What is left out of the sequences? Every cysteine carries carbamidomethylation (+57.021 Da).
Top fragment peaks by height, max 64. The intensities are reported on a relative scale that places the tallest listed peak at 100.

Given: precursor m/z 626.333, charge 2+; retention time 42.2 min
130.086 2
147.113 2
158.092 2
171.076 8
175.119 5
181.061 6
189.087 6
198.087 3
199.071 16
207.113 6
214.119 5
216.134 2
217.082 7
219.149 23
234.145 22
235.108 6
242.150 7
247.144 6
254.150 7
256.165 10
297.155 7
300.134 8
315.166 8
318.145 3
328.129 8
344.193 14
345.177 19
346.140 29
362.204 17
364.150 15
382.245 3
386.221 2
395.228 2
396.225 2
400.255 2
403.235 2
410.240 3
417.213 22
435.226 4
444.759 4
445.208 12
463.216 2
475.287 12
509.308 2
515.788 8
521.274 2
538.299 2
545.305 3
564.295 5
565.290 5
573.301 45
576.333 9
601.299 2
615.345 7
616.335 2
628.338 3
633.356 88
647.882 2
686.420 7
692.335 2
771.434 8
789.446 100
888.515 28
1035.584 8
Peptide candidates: {"ESFVK(fo)GTIQSK": 0.90}
Formula: C55H90N14O19 | Calculated monoisotopic mass: 1250.6507 Da | Explained intensity: 76% | Backbone bonds with an ion: 9 of 10 | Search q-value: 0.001 | Observed mass: 1250.651 Da | Residues the ladder does not order: E1-S2
Fragment matches:
130.086 2 y1-NH3
147.113 2 y1
158.092 2 n/a
171.076 8 n/a
175.119 5 n/a
181.061 6 n/a
189.087 6 a2
198.087 3 n/a
199.071 16 b2-H2O
207.113 6 int SF-CO
214.119 5 int K(fo)G
216.134 2 y2-H2O
217.082 7 b2
219.149 23 int FV-CO
234.145 22 y2
235.108 6 int SF
242.150 7 int IQ
247.144 6 int FV
254.150 7 n/a
256.165 10 int VK(fo)
297.155 7 int K(fo)GT-H2O
300.134 8 n/a
315.166 8 int K(fo)GT
318.145 3 n/a
328.129 8 n/a
344.193 14 y3-H2O
345.177 19 y3-NH3
346.140 29 b3-H2O
362.204 17 y3
364.150 15 b3
382.245 3 n/a
386.221 2 y7-H2O²⁺
395.228 2 y7²⁺
396.225 2 n/a
400.255 2 n/a
403.235 2 int FVK(fo)
410.240 3 n/a
417.213 22 n/a
435.226 4 a4
444.759 4 y8²⁺
445.208 12 b4-H2O
463.216 2 b4
475.287 12 y4
509.308 2 n/a
515.788 8 n/a
521.274 2 n/a
538.299 2 n/a
545.305 3 n/a
564.295 5 n/a
565.290 5 n/a
573.301 45 n/a
576.333 9 y5
601.299 2 b5-H2O
615.345 7 y6-H2O
616.335 2 y6-NH3
628.338 3 n/a
633.356 88 y6
647.882 2 n/a
686.420 7 n/a
692.335 2 n/a
771.434 8 y7-H2O
789.446 100 y7
888.515 28 y8
1035.584 8 y9

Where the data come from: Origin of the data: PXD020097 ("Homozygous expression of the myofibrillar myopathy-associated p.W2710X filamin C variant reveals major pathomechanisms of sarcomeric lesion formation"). The origin of the sample is Mus musculus. Experimental condition: material: soleus muscle fiber sarcoplasm, laser-microdissected; extract: tryptic digest. Protease used: trypsin. Data acquired on Q Exactive.